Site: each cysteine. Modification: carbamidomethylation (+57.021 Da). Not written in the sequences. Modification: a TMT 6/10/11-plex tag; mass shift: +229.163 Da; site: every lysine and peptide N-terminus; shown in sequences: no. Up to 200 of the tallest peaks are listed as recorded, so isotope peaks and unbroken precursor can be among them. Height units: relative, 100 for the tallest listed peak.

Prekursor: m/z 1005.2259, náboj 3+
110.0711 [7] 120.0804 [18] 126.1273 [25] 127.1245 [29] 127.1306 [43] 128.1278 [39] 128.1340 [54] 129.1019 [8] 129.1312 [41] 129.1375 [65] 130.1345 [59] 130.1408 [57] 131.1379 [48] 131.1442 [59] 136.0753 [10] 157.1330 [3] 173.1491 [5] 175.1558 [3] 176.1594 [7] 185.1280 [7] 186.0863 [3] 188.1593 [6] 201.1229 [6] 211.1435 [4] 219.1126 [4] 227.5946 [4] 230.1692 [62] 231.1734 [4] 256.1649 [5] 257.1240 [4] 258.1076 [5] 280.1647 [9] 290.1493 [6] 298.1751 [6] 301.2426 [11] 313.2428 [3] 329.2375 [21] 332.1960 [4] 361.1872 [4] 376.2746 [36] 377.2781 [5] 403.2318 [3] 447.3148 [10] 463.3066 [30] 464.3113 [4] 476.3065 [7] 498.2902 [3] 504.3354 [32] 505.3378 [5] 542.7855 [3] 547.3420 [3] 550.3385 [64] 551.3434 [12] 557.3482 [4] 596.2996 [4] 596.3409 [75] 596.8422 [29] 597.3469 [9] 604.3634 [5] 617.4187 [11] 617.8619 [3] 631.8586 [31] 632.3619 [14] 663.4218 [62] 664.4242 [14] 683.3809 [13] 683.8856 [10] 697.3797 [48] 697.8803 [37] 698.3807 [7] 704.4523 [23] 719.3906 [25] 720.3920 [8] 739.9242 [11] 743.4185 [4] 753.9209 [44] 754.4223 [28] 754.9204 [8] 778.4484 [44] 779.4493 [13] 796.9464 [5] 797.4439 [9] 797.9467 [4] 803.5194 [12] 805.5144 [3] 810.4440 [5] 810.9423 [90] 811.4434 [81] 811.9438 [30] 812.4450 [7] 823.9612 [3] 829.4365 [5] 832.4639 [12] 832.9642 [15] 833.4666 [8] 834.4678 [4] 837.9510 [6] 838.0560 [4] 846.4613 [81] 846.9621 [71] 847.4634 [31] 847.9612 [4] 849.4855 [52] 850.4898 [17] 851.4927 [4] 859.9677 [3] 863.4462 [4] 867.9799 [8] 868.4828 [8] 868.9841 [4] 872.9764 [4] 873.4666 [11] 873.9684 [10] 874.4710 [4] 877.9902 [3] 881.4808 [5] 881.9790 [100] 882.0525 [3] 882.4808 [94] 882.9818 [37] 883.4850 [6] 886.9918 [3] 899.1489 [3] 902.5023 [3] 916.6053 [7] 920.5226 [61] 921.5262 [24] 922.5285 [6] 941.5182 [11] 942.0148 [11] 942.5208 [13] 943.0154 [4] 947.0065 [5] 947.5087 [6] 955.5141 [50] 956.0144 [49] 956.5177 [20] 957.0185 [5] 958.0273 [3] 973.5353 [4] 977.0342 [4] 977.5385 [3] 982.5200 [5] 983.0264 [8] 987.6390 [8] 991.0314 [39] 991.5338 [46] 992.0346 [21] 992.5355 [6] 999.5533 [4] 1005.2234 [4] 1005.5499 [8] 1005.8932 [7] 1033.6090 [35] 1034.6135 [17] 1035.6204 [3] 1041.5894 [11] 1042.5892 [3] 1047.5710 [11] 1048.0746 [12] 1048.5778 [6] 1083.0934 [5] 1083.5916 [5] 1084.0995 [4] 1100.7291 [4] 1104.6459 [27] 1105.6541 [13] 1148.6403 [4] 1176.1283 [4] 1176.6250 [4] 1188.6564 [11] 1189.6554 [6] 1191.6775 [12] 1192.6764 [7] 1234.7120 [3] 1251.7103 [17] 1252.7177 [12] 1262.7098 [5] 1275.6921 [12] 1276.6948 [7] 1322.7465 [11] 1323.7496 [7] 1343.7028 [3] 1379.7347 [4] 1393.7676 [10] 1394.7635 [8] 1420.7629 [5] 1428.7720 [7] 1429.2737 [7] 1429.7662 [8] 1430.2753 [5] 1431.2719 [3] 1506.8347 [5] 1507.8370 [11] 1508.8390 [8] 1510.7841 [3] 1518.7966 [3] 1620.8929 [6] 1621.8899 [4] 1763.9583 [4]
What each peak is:
120.0804 imm. F
126.1273 tag reporter
127.1245 tag reporter
127.1306 tag reporter
128.1278 tag reporter
128.1340 tag reporter
129.1312 tag reporter
129.1375 tag reporter
130.1345 tag reporter
130.1408 tag reporter
131.1379 tag reporter
131.1442 tag reporter
157.1330 internal AL-CO
185.1280 internal AL
186.0863 internal NA
201.1229 internal IS
219.1126 internal AF
230.1692 whole tag
231.1734 whole tag M+1
256.1649 internal ALA
257.1240 internal NAA
258.1076 internal AAD
290.1493 internal AAF
301.2426 a1
329.2375 b1
332.1960 internal FAL
361.1872 internal AAFA
376.2746 y1
377.2781 y1 M+1
403.2318 internal AFAL
463.3066 y2
464.3113 y2 M+1
476.3065 b2
550.3385 y3
551.3434 y3 M+1
596.3409 b6^2+
596.8422 b6^2+ M+1
597.3469 b6^2+ M+2
604.3634 b3
631.8586 b7^2+
632.3619 b7^2+ M+1
663.4218 y4
664.4242 y4 M+1
697.3797 b8^2+
697.8803 b8^2+ M+1
698.3807 b8^2+ M+2
719.3906 b4
720.3920 b4 M+1
753.9209 b9^2+
754.4223 b9^2+ M+1
754.9204 b9^2+ M+2
778.4484 y5
779.4493 y5 M+1
810.9423 b10^2+
811.4434 b10^2+ M+1
811.9438 b10^2+ M+2
812.4450 b10^2+ M+3
832.4639 y6-NH3
833.4666 y6-NH3 M+1
834.4678 y6-NH3 M+2
837.9510 b11-NH3^2+
846.4613 b11^2+
846.9621 b11^2+ M+1
847.4634 b11^2+ M+2
847.9612 b11^2+ M+3
849.4855 y6
850.4898 y6 M+1
851.4927 y6 M+2
872.9764 b12-H2O^2+
873.4666 b12-NH3^2+
873.9684 b12-NH3^2+ M+1
874.4710 b12-NH3^2+ M+2
881.9790 b12^2+
882.4808 b12^2+ M+1
882.9818 b12^2+ M+2
883.4850 b12^2+ M+3
920.5226 y7
921.5262 y7 M+1
922.5285 y7 M+2
947.0065 b13-NH3^2+
947.5087 b13-NH3^2+ M+1
955.5141 b13^2+
956.0144 b13^2+ M+1
956.5177 b13^2+ M+2
957.0185 b13^2+ M+3
982.5200 b14-NH3^2+
983.0264 b14-NH3^2+ M+1
991.0314 b14^2+
991.5338 b14^2+ M+1
992.0346 b14^2+ M+2
992.5355 b14^2+ M+3
999.5533 prec-NH3^3+
1005.2234 prec^3+
1005.5499 prec^3+ M+1
1005.8932 prec^3+ M+2
1033.6090 y8
1034.6135 y8 M+1
1035.6204 y8 M+2
1047.5710 b15^2+
1048.0746 b15^2+ M+1
1048.5778 b15^2+ M+2
1083.0934 b16^2+
1083.5916 b16^2+ M+1
1084.0995 b16^2+ M+2
1104.6459 y9
1105.6541 y9 M+1
1176.1283 b18^2+
1176.6250 b18^2+ M+1
1191.6775 b6
1192.6764 b6 M+1
1234.7120 a7
1251.7103 y10
1252.7177 y10 M+1
1262.7098 b7
1322.7465 y11
1323.7496 y11 M+1
1506.8347 b9
1507.8370 y13
1508.8390 y13 M+1
Possible peptides:
- VFQDKDAMLNAAFALAADISSK (99%)
Chemical formula: C127[13C]12H224N29[15N]3O39S
Bonds covered: 20 of 21
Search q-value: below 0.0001
Protein match: Delta(3,5)-Delta(2,4)-dienoyl-CoA isomerase, mitochondrial (Ech1, O35459)
Observed mass: 3012.656 Da

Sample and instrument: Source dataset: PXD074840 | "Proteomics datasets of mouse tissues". Sample from Mus musculus. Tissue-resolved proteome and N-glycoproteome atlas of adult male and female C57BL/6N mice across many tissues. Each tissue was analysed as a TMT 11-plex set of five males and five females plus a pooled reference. Sample conditions: strain: C57BL/6N; sex: male and female mixed in TMT set. Digest: trypsin. Tandem mass spectra were obtained on Orbitrap Exploris 240 by means of HCD fragmentation.